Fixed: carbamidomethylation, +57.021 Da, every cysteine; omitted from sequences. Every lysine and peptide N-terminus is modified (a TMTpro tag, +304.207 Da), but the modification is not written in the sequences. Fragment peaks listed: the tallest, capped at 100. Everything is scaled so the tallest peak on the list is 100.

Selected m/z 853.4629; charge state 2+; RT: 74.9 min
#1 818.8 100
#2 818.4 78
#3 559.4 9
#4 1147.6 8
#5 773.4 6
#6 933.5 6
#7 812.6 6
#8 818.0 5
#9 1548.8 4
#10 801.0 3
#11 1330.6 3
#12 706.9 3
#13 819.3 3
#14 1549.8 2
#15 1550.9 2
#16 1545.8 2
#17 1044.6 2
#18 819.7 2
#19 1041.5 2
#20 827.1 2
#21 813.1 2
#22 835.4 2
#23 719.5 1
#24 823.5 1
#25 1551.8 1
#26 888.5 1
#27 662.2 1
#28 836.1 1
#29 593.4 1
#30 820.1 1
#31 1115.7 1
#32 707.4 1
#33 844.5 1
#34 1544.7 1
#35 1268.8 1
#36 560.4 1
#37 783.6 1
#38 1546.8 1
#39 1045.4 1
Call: ASQAGVDVDVWVR
How sure: 0.99
Close rivals: nothing close
Mods: only the fixed ones
Monoisotopic mass: 1704.9120 Da
Precursor error: -0.4 ppm
Explained intensity: 42%
Bonds covered: 5 of 12
Organism: Streptomyces formicae
Order not fixed by the main ion series: S2-A4, G5-V6, V8-D9, V10-R13
Fragment matches:
m/z 559.4: y4
m/z 773.4: y6
m/z 1044.6: y9
m/z 1330.6: y12
m/z 818.4: b6
m/z 933.5: b7
m/z 1147.6: b9
m/z 560.4: y4 M+1
m/z 1045.4: y9 M+1

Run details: Source species: Streptomyces formicae. Recorded for this sample: material: whole-cell biomass; medium: SFM agar; time: 5 days growth. Protease used: trypsin. Recorded with CID fragmentation (instrument: Orbitrap Eclipse). Expect fragment mass errors of up to 0.5 m/z.